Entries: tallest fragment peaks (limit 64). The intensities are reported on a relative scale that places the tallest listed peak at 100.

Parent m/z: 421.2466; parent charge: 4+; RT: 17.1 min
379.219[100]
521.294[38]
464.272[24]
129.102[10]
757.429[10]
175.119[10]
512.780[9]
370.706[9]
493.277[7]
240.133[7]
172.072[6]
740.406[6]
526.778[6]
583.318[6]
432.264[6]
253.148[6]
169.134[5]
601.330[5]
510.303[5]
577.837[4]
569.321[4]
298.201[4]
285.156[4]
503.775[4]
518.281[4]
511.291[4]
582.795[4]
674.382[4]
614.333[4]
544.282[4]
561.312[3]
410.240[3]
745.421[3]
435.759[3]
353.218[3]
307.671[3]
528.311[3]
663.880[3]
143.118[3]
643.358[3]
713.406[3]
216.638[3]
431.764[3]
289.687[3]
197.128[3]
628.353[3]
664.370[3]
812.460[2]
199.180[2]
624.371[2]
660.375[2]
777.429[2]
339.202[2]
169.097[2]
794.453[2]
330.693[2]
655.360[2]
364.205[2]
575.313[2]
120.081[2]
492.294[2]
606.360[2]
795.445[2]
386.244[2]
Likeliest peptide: QKVATLNGIPVETRR
Assignment confidence: 99%
Modifications: none
Chemical formula: C72H128N24O22
Theoretical neutral mass: 1680.9635 Da
Mass error: -3.7 ppm
Matched intensity: 79%
Bonds covered: 12 of 14
From protein: Transketolase (Amuc_0530, B2UNZ8)
Position in protein: 534-548
Measured neutral mass: 1680.957 Da
Annotation: b2-H2O^2 = 120.081, internal-PV-CO = 169.134, internal-NG = 172.072, y1 = 175.119, internal-PV = 197.128, y3^2 = 216.638, b2-NH3 = 240.133, y6^3 = 253.148, internal-LNG = 285.156, y5^2 = 330.693, b3-NH3 = 339.202, y6-NH3^2 = 370.706, y6^2 = 379.219, b4-NH3 = 410.240, y3 = 432.264, y7^2 = 435.759, y8^2 = 464.272, b5-H2O = 510.303, b5-NH3 = 511.291, y9-NH3^2 = 512.780, y9^2 = 521.294, b5 = 528.311, y4-NH3 = 544.282, y4 = 561.312, y10-NH3^2 = 569.321, y10^2 = 577.837, internal-PVETR = 583.318, b6-NH3 = 624.371, y11^2 = 628.353, y5-NH3 = 643.358, y12-NH3^2 = 655.360, y5 = 660.375, y12^2 = 663.880, y13^2 = 713.406, y6-NH3 = 740.406, b14-H2O^2 = 745.421, y6 = 757.429, b8-H2O = 794.453, b8-NH3 = 795.445, b8 = 812.460

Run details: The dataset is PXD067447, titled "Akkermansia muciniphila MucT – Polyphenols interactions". The specimen is from Akkermansia muciniphila ATCC BAA-835. Sample conditions: strain: MucT (ATCC BAA-835); material: cells; medium: basal medium; treatment: vehicle control; time: 21 h. The proteins were cleaved with trypsin. Which instrument and fragmentation? Orbitrap Exploris 480 and HCD.